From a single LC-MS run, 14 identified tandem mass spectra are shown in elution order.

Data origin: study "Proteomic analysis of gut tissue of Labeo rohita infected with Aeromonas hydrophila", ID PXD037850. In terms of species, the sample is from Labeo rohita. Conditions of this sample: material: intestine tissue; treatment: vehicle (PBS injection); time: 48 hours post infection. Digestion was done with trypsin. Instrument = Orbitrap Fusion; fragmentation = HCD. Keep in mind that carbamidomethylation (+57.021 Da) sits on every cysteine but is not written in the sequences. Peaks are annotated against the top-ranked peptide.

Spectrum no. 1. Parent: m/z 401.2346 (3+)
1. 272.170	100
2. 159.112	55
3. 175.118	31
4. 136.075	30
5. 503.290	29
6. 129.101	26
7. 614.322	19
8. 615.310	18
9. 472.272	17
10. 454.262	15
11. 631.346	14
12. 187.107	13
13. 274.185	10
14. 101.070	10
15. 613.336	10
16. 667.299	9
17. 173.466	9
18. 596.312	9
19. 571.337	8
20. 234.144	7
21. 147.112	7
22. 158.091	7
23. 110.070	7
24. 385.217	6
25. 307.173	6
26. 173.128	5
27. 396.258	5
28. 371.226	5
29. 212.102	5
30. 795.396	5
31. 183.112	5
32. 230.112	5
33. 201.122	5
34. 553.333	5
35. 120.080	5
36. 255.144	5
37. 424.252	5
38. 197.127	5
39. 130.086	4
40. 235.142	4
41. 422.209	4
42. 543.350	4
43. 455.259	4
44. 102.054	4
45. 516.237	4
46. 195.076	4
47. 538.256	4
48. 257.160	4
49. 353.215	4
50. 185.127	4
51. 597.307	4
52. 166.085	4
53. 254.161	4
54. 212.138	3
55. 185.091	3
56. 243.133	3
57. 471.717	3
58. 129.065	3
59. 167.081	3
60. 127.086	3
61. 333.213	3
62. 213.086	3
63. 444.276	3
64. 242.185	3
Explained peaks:
mz,ion
175.118,y1
503.290,y4
614.322,y5-NH3
472.272,b4
454.262,b4-H2O
631.346,y5
274.185,y2
101.070,imm Q
613.336,y5-H2O
571.337,b5
158.091,y1-NH3
385.217,y3-NH3
307.173,y5-H2O++
371.226,b3
553.333,b5-H2O
543.350,a5
102.054,imm E
257.160,y2-NH3
353.215,b3-H2O
444.276,a4
242.185,b2
Putative peptide: KLETVQTQVR
Confidence in the match: 99%
Other contenders: nothing close
Chemical formula: C51H92N16O17 | Calculated mass: 1200.6826 Da

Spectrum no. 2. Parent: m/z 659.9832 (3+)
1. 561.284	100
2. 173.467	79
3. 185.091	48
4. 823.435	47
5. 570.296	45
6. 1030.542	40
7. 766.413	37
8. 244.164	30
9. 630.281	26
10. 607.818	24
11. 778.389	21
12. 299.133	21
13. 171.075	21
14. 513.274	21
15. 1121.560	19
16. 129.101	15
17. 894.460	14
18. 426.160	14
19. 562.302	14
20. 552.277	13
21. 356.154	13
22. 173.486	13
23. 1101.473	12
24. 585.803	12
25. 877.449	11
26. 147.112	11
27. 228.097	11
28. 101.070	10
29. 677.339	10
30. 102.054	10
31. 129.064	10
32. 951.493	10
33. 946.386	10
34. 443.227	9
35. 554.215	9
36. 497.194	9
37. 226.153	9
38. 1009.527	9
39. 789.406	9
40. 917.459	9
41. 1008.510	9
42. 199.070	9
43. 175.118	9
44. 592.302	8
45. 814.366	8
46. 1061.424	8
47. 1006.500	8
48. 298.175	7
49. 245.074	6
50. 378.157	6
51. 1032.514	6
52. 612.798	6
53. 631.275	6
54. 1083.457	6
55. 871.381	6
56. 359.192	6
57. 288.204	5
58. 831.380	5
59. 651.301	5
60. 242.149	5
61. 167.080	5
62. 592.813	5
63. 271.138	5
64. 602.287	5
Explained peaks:
mz,ion
630.281,b5
778.389,y7
129.101,y1-H2O
356.154,b3-NH3
1101.473,b10
877.449,y8
147.112,y1
101.070,imm Q
677.339,y6
102.054,imm E
814.366,b7
1006.500,y9
1083.457,b10-H2O
871.381,b8
651.301,b12++
602.287,a5
Putative peptide: TRDEQPSGTEVTDTSQVK
Confidence in the match: 90%
Other contenders: nothing close
Chemical formula: C79H132N24O35 | Calculated mass: 1976.9287 Da

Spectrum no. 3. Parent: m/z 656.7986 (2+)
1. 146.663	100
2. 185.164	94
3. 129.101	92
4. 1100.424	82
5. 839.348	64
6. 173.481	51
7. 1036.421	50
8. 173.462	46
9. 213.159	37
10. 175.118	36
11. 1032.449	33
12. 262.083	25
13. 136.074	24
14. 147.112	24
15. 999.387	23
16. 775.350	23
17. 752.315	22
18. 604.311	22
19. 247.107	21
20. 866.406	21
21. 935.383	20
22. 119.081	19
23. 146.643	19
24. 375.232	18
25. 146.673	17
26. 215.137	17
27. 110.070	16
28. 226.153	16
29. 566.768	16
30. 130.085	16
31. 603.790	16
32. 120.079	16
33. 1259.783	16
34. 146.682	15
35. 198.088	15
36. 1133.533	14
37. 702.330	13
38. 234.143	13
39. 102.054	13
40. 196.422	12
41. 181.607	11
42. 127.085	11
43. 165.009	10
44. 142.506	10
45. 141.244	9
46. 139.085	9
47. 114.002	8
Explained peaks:
mz,ion
185.164,a2
1100.424,y9
839.348,y7
1036.421,y9-CH4SO
213.159,b2
175.118,y1
999.387,y8
775.350,y7-CH4SO
752.315,y6
935.383,y8-CH4SO
375.232,y3
Putative peptide: LVTCSM[Oxidation]DDTVR
Confidence in the match: 99%
Other contenders: nothing close
Chemical formula: C51H89N15O21S2 | Calculated mass: 1311.5799 Da | Source protein: WD repeat-containing 1 (ROHU_006831, A0A498MMT5)

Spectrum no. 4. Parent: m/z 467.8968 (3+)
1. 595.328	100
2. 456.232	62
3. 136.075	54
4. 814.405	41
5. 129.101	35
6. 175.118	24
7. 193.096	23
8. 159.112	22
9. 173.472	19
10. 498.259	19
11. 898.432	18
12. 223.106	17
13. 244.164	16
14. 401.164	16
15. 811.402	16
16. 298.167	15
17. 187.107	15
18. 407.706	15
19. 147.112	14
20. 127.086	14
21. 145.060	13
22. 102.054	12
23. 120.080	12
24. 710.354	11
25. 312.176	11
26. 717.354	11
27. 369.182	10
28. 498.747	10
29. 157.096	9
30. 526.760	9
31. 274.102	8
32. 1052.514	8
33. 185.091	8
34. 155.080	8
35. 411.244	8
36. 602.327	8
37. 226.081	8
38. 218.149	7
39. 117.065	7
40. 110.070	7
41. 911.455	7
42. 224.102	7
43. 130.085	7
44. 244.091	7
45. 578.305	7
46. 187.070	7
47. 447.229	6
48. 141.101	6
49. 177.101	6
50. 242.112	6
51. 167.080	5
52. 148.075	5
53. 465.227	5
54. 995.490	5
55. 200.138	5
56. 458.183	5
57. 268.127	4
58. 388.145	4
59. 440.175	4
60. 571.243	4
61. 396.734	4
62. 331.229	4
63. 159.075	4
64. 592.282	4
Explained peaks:
mz,ion
595.328,y5
136.075,imm Y
175.118,y1
159.112,a2
898.432,y8
401.164,int(PSTD)
811.402,y7
298.167,y5++
187.107,b2
710.354,y6
312.176,y2
526.760,y10++
1052.514,y10
411.244,y3
110.070,imm H
224.102,int(GPS-H2O)
578.305,y5-NH3
242.112,int(GPS)
995.490,y9
Putative peptide: VSYGPSTDPSVHR
Confidence in the match: 99%
Other contenders: nothing close
Chemical formula: C60H92N18O21 | Calculated mass: 1400.6684 Da

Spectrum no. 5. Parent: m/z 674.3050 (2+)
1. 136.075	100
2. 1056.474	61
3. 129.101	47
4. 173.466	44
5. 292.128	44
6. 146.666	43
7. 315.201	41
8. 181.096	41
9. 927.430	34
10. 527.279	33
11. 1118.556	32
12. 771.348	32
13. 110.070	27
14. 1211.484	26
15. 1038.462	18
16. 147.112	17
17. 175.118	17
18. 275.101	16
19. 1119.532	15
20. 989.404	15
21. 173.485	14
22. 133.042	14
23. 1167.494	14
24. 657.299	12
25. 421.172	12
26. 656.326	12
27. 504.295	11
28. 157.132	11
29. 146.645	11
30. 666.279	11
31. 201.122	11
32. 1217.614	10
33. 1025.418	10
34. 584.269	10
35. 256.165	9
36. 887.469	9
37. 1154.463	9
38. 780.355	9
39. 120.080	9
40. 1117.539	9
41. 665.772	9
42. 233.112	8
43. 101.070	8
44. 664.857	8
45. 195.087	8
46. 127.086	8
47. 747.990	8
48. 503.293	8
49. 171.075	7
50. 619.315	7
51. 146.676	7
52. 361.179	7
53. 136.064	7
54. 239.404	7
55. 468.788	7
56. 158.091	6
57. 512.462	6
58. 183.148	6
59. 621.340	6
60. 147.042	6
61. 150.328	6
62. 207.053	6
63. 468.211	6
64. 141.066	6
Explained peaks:
mz,ion
136.075,imm Y
1056.474,y10
129.101,y1-H2O
292.128,b2
315.201,y3
927.430,y9
527.279,y5
771.348,y7
1038.462,y10-H2O
147.112,y1
275.101,b2-NH3
421.172,b3
656.326,y6
201.122,y2-NH3
101.070,imm Q
Putative peptide: YQEGVDEPDPAK
Confidence in the match: 99%
Other contenders: nothing close
Chemical formula: C58H86N14O23 | Calculated mass: 1346.5990 Da

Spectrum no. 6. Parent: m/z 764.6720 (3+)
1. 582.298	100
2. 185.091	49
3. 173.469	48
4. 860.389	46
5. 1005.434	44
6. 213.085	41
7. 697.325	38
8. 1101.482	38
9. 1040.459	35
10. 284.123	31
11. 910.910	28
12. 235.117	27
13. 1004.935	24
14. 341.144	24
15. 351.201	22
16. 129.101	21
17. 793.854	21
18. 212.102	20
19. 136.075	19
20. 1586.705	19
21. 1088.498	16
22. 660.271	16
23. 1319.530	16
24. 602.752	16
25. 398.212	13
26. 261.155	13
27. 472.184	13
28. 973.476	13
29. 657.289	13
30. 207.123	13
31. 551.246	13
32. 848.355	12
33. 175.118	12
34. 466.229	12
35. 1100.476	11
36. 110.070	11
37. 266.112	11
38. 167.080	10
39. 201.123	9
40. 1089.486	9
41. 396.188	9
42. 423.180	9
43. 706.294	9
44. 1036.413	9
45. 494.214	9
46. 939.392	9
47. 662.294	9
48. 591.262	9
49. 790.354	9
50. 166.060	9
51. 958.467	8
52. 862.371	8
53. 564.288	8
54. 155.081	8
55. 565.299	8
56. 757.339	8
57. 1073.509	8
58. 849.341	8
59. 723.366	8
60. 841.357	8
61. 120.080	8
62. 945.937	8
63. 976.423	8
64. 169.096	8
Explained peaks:
mz,ion
582.298,y6
185.091,a2
860.389,y8
1005.434,y19++ 13C
213.085,b2
697.325,y7
1040.459,y20++
284.123,b3
910.910,y17++
235.117,int(PH)
1004.935,y19++
341.144,b4
129.101,y1-H2O
793.854,y15++
136.075,imm Y
1586.705,y15
1088.498,y10
660.271,b13++
1319.530,b13
602.752,b12++
398.212,y4
261.155,y3
472.184,b5
973.476,y9
207.123,int(PH-CO)
110.070,imm H
266.112,b3-H2O
423.180,int(GMPH)
706.294,b7
1036.413,b20-NH3++
939.392,b18-NH3++
564.288,y6-H2O
976.423,y18++
169.096,int(PA)
Putative peptide: DPAGMPHPESGQDLYDPSHGGK
Confidence in the match: 99%
Other contenders: nothing close
Chemical formula: C97H142N28O35S | Calculated mass: 2290.9913 Da

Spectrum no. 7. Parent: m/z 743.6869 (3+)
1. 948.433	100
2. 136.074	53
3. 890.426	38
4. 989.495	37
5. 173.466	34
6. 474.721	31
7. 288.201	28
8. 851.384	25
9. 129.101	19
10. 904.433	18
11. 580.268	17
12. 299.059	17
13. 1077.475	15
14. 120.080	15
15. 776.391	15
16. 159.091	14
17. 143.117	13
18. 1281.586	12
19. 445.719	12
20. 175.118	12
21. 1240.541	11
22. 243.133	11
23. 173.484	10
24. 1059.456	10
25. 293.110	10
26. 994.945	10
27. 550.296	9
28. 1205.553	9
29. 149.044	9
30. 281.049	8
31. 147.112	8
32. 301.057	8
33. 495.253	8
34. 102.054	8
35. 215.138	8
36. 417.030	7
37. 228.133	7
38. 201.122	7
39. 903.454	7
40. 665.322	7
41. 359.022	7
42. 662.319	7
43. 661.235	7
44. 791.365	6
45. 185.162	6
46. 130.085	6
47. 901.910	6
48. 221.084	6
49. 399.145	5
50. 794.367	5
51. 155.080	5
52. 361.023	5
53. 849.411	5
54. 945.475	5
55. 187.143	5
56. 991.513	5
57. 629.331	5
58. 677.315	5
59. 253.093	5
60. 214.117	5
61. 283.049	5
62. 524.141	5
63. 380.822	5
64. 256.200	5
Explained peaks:
mz,ion
948.433,y8
136.074,imm Y
890.426,b8
989.495,b9
474.721,y8++
288.201,y2
851.384,y7
580.268,b5
1077.475,y9
120.080,imm F
776.391,b7
445.719,b8++
175.118,y1
1240.541,y10
1059.456,y9-H2O
293.110,int(YE)
550.296,y4
495.253,b9++
102.054,imm E
201.122,a2
665.322,y5
399.145,int(PGED)
794.367,y6
155.080,int(PG)
677.315,b6
253.093,int(HD)
214.117,int(VN)
Putative peptide: VEVHDPVNVYEPGEDFDLR
Confidence in the match: 99%
Other contenders: nothing close
Chemical formula: C99H145N25O34 | Calculated mass: 2228.0386 Da | Source protein: Complement C3-like protein (ROHU_028929, A0A498M2X6)

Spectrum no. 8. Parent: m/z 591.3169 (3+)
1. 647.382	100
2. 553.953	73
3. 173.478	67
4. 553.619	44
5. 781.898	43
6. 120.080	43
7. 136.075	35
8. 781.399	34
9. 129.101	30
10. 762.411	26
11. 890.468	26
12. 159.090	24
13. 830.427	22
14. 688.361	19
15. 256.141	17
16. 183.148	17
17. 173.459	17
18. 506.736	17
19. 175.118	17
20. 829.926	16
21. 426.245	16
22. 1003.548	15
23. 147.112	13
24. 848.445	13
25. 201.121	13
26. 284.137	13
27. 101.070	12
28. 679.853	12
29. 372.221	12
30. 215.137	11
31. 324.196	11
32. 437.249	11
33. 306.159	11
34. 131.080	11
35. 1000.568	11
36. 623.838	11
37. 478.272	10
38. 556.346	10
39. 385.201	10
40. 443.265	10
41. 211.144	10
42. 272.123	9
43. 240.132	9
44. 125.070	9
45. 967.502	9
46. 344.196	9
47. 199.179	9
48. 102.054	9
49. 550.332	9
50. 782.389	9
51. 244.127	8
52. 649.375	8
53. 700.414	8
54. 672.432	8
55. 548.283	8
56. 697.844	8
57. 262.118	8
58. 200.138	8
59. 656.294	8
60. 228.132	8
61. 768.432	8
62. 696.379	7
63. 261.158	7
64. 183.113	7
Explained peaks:
mz,ion
647.382,y5
553.953,y13+++ 13C
553.619,y13+++
781.898,y12++ 13C
136.075,imm Y
781.399,y12++
762.411,y6
890.468,y7
159.090,imm W
830.427,y13++ 13C
688.361,y11++
183.148,a2
175.118,y1
829.926,y13++
1003.548,y8
101.070,imm Q
679.853,y11-NH3++
324.196,y5++
437.249,y3
623.838,y10++
385.201,b6++
211.144,b2
102.054,imm E
550.332,y4
Putative peptide: LPWEDKLQDPLYVR
Confidence in the match: 99%
Other contenders: nothing close
Chemical formula: C83H126N20O23 | Calculated mass: 1770.9305 Da

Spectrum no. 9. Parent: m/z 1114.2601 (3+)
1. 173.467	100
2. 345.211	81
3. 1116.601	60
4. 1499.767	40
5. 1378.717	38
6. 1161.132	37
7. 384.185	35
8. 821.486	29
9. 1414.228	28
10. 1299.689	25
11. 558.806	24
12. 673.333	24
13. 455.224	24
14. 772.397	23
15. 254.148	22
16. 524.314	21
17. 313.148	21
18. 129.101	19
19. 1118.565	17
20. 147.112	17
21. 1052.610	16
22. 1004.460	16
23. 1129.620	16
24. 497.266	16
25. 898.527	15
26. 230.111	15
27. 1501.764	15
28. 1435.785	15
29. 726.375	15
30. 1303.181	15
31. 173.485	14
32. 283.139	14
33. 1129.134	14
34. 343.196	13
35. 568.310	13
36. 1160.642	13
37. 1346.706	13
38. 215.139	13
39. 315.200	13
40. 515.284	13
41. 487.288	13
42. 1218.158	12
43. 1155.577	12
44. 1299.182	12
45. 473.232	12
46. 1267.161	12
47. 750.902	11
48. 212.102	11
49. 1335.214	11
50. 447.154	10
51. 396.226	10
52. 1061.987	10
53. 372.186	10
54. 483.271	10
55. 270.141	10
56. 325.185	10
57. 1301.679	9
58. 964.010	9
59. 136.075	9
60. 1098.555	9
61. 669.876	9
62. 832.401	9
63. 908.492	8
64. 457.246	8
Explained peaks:
mz,ion
345.211,y3
1116.601,y10
1499.767,y14
384.185,int(PSQA)
1299.689,y24++ 13C
558.806,y10++
673.333,int(PPM[Oxidation]IFA)
254.148,b3-H2O
524.314,int(PQGLK)
313.148,int(PSQ)
129.101,y1-H2O
1118.565,b12
147.112,y1
1052.610,y10-CH4SO
1004.460,b11-NH3
497.266,b6-H2O
230.111,int(TGA)
1435.785,y14-CH4SO
726.375,b9-H2O
283.139,int(PQG)
343.196,b4
568.310,b7-H2O
1160.642,y22++
215.139,b2
315.200,a4
515.284,b6
487.288,a6
1299.182,y24++
212.102,int(TGA-H2O)
325.185,b4-H2O
136.075,imm Y
Putative peptide: LTGATAASAYNPQGLKPTVPSQAPPM[Oxidation]IFAVPTK
Confidence in the match: 90%
Other contenders: nothing close
Chemical formula: C151H242N38O45S | Calculated mass: 3339.7537 Da | Source protein: Cytochrome c oxidase subunit 7A-related protein, mitochondrial (H4Q32_008940, A0ABQ8M4U1)

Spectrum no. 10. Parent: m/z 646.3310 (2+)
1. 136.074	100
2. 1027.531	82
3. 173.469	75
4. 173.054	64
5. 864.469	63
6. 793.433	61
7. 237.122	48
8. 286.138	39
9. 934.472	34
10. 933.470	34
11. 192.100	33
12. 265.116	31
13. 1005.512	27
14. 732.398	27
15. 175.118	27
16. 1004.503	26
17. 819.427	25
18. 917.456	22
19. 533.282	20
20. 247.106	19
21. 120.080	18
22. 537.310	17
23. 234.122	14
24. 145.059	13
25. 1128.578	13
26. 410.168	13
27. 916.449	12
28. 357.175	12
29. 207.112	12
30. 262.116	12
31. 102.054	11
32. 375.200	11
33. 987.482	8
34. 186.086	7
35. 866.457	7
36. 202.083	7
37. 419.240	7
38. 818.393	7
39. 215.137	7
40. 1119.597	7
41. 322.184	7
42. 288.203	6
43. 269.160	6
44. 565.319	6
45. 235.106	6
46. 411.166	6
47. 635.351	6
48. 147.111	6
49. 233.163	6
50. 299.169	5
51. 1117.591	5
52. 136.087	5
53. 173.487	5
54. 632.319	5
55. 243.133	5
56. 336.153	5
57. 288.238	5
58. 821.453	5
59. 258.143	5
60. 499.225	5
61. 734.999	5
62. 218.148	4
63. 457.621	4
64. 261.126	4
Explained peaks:
mz,ion
136.074,imm Y
1027.531,y8
864.469,y7
793.433,y6
237.122,a2
265.116,b2
175.118,y1
533.282,y4
247.106,b2-H2O
120.080,imm F
1128.578,y9
410.168,b3-H2O
207.112,int(YA-CO)
375.200,int(FLN)
419.240,y3
288.203,y2
235.106,int(YA)
336.153,int(TYA)
Putative peptide: YTYAFLNMLR
Confidence in the match: 99%
Other contenders: nothing close
Chemical formula: C61H90N14O15S | Calculated mass: 1290.6431 Da

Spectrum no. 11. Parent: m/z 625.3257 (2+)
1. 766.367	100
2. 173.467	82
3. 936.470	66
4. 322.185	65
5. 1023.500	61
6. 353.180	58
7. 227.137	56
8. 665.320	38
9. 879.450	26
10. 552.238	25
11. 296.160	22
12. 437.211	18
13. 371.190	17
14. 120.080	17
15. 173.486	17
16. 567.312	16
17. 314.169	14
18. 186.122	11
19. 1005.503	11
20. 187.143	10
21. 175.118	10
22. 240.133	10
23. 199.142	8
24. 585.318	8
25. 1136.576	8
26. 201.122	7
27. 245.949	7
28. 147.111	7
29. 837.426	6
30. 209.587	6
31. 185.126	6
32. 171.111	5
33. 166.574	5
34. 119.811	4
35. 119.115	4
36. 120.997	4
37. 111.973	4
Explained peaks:
mz,ion
766.367,y6
936.470,y8
322.185,y2
1023.500,y9
353.180,b4-H2O
227.137,b2
665.320,y5
879.450,y7
552.238,y4
296.160,b3-H2O
437.211,y3
371.190,b4
120.080,imm F
567.312,b6-H2O
314.169,b3
175.118,y1
199.142,a2
585.318,b6
1136.576,y10
201.122,int(LS)
171.111,int(GL)
Putative peptide: [Acetyl]-ALSGLTLDDFR
Confidence in the match: 99%
Other contenders: nothing close
Chemical formula: C55H88N14O19 | Calculated mass: 1248.6350 Da

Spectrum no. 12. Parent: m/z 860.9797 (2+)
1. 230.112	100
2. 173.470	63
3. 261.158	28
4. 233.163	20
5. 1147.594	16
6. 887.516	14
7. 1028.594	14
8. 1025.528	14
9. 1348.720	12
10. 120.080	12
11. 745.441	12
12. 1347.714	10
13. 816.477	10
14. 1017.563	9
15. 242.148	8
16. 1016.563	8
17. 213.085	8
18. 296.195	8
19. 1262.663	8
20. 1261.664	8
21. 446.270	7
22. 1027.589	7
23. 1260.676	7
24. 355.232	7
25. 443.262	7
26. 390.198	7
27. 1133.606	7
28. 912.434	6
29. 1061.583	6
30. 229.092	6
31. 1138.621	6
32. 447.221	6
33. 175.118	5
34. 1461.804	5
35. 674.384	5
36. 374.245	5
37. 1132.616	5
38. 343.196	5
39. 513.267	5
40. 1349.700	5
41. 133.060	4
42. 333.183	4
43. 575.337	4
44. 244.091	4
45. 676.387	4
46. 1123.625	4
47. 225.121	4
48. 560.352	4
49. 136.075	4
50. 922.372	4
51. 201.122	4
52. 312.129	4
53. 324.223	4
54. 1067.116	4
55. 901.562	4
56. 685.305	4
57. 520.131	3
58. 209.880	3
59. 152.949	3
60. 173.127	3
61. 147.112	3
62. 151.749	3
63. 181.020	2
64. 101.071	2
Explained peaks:
mz,ion
261.158,b2
233.163,a2
1147.594,y11
887.516,y9
1348.720,y13 13C
120.080,imm F
745.441,y7
1347.714,y13
816.477,y8
1017.563,y10 13C
242.148,int(AGL)
1016.563,y10
1260.676,y12
443.262,b4-H2O
374.245,b3
343.196,int(AGLT)
575.337,y5
147.112,y1
Putative peptide: IFLSLMEAAGLTDVLK
Confidence in the match: 99%
Other contenders: nothing close
Chemical formula: C79H133N17O23S | Calculated mass: 1719.9481 Da | Source protein: Periostin (ROHU_026049, A0A498MIN9)

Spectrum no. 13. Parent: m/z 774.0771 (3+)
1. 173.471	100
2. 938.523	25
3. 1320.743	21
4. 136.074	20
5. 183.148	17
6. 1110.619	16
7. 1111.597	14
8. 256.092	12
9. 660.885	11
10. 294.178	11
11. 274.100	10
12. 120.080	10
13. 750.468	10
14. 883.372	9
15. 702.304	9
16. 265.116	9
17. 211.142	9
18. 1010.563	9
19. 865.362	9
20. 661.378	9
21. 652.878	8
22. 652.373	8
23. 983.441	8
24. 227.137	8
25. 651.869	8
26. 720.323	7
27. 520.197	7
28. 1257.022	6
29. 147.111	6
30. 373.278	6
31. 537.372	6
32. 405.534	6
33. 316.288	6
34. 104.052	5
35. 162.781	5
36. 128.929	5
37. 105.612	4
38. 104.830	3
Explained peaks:
mz,ion
938.523,y8
1320.743,y12
136.074,imm Y
183.148,int(PL-CO)
1110.619,y10
256.092,b3-H2O
660.885,y12++
274.100,b3
750.468,y6
883.372,b8-H2O
265.116,int(TY)
211.142,int(PL)
652.878,y12-NH3++ 13C
652.373,y12-NH3++
651.869,y12-H2O++
720.323,b7-H2O
520.197,b5-H2O
147.111,y1
373.278,y3
104.052,imm M
Putative peptide: DGTYTVTYVPLTAGMYTLLLK
Confidence in the match: 90%
Other contenders: nothing close
Chemical formula: C108H170N22O32S | Calculated mass: 2319.2072 Da | Source protein: Filamin-B (H4Q32_023159, A0ABQ8M7X5)

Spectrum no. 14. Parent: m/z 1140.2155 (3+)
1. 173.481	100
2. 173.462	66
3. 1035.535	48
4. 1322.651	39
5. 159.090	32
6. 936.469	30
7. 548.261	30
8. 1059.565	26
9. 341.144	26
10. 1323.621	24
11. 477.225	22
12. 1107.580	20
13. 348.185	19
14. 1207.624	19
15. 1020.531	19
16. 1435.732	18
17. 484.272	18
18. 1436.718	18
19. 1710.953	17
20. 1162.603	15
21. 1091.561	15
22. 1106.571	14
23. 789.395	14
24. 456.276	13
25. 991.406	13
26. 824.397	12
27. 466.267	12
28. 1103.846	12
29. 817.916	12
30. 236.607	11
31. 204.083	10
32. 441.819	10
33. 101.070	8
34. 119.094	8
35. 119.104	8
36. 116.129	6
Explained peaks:
mz,ion
1035.535,y10
1322.651,y13
159.090,imm W
936.469,y9
548.261,y6
341.144,int(PQD)
477.225,y5
348.185,y4
1207.624,y12
1020.531,b10
1435.732,y14
484.272,b5
1162.603,b12
1091.561,b11
1106.571,y11
789.395,y8
456.276,a5
824.397,b8
466.267,b5-H2O
101.070,imm Q
Putative peptide: LLGAEPQDPVAATQMDCWIDTAVFQLAEGGSK
Confidence in the match: 90%
Other contenders: nothing close
Chemical formula: C149H232N38O50S2 | Calculated mass: 3417.6221 Da | Source protein: Aminoacyl tRNA synthase complex-interacting multifunctional 2-like isoform X2 (ROHU_012295, A0A498NC19)